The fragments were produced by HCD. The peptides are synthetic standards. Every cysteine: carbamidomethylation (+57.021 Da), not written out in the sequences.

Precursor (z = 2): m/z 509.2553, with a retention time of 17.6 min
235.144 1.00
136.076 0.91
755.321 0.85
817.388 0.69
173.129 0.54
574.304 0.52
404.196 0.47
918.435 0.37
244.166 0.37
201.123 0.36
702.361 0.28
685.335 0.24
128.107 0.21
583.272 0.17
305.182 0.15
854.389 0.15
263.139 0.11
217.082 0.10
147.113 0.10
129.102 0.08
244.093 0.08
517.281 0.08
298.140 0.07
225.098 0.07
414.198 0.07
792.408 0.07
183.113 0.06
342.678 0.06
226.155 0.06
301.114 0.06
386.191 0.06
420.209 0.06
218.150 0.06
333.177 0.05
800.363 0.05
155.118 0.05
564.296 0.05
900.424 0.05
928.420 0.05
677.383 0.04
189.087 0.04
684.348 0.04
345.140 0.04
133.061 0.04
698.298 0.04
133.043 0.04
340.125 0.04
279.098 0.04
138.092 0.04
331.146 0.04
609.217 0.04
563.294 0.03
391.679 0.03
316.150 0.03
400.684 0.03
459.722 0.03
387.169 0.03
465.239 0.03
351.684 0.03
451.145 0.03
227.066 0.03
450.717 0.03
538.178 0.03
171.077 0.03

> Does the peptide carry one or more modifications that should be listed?
No, there is none to report.

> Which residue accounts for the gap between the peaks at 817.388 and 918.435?
The gap equals 101.047 and corresponds to threonine (T), which has a residue mass of 101.048.

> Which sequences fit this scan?
VTDQGICPK
Probability correct: 99%
Other candidates: n/a

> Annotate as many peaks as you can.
{"129.102": "y1-H2O", "133.043": "immonium C(cam)", "147.113": "y1", "173.129": "a2", "183.113": "b2-H2O", "189.087": "int(TD-CO)", "201.123": "b2", "217.082": "int(TD)", "226.155": "y2-H2O", "244.093": "int(DQ)", "244.166": "y2", "298.140": "b3-H2O", "301.114": "int(DQG)", "316.150": "b3", "331.146": "int(GIC)", "345.140": "int(TDQ)", "351.684": "y6^2", "387.169": "y3-NH3", "400.684": "y7-NH3^2", "404.196": "y3", "414.198": "int(DQGI)", "450.717": "y8-H2O^2", "459.722": "y8^2", "517.281": "y4", "574.304": "y5", "685.335": "y6-NH3", "702.361": "y6", "800.363": "y7-NH3", "817.388": "y7", "900.424": "y8-H2O", "918.435": "y8"}

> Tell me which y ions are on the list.
y1, y2, y3, y4, y5, y6, y7 and y8.

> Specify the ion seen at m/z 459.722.
For m/z 459.722, the assignment is y8^2: the last 8 residues (TDQGICPK), charge 2+.